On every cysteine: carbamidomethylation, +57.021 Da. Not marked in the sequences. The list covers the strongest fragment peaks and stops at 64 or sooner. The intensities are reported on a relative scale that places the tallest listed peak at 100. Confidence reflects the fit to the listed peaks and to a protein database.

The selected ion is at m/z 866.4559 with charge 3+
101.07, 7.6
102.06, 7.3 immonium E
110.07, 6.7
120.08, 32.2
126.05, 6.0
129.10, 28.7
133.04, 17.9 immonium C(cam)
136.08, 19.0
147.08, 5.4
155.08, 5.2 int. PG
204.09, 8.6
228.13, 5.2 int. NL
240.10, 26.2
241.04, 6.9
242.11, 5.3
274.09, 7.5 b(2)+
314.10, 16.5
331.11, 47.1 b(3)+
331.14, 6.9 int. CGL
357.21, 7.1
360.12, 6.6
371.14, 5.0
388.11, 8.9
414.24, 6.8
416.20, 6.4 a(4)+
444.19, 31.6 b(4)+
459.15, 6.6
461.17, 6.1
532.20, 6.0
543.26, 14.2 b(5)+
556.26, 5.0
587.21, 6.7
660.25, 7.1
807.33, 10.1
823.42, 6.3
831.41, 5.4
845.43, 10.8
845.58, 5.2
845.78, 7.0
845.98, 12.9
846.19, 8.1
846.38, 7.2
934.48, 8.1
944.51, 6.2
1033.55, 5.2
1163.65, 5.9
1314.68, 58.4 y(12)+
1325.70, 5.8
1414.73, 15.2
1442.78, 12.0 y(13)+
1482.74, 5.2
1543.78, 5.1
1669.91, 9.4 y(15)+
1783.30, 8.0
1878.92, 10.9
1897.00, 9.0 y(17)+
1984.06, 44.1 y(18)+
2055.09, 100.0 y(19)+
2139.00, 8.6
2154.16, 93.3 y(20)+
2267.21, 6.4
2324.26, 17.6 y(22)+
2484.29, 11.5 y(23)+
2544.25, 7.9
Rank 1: (ac)-ACGLVASNLNLKPGECLKVRGEVA (high, 90%)
Modified residues: acetylation on the N-terminus | Molecular formula: C110H189N33O35S2 | Monoisotopic mass: 2596.3465 Da | Precursor mass error: -0.3 ppm | Intensity explained: 55% | Cleavages seen: 10 of 23 | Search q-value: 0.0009 | Taxon: Mus musculus | Neutral mass: 2596.346 Da | Stretches of unproven order: N8-L9, N10-L11, P13-A24

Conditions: The sample was obtained from Mus musculus. Recorded for this sample: extract: 80% acetonitrile supernatant, HLB solid phase extraction, reduced and alkylated peptides. No protease was used to prepare these peptides. Acquired on Q Exactive.